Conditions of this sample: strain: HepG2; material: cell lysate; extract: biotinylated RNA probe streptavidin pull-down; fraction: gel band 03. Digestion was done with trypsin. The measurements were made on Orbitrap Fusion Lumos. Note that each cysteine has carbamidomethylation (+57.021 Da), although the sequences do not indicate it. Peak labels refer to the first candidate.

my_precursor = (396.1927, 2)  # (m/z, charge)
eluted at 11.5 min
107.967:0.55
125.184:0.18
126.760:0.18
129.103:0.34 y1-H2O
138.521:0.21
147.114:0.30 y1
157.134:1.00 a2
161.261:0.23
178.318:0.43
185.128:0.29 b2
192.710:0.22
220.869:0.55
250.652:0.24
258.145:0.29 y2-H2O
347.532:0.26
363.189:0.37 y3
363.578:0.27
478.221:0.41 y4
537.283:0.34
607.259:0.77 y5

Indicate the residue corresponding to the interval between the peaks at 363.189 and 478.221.
That is a gap of 115.032, so it matches aspartate (D) (residue mass 115.027).

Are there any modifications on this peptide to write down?
Modifications to report: none.

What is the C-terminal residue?
Lysine, K.

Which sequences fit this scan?
ALEDSEK (confidence 0.98)

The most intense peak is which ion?
m/z 157.134 represents a2, namely the first 2 residues (AL), charge 1+, minus CO.